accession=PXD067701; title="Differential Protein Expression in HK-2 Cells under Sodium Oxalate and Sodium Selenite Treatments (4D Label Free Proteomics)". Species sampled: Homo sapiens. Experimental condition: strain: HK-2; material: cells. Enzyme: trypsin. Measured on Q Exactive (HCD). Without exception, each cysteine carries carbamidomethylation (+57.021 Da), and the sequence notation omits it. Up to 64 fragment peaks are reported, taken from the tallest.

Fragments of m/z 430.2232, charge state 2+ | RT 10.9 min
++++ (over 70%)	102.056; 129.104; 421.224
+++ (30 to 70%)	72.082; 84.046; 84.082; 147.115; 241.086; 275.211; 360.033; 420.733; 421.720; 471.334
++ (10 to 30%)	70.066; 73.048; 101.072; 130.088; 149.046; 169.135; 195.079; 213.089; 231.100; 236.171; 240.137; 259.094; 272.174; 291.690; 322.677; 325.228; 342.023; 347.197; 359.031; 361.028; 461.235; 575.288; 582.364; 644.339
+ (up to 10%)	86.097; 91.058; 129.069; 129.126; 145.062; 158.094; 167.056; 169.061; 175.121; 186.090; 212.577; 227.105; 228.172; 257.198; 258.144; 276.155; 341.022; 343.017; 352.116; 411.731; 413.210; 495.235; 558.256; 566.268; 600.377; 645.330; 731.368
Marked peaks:
y1: 147.115
y2: 276.155
y3: 347.197
y4: 461.235
y5: 575.288
y7: 731.368
b2: 186.090
y1-H2O: 129.104
y1-NH3: 130.088
y2-H2O: 258.144
y5-NH3: 558.256
b2-NH3: 169.061
b5-H2O: 495.235
b6-H2O: 566.268
a1: 101.072
a2: 158.094
precursor-H2O++: 421.224
imm. V: 72.082
imm. E-H2O: 84.046
imm. K-NH3: 84.082
imm. E: 102.056
Ranked matches:
1) QGVNNAEK (99%)
Modified residues: none; Mass error: +14.3 ppm; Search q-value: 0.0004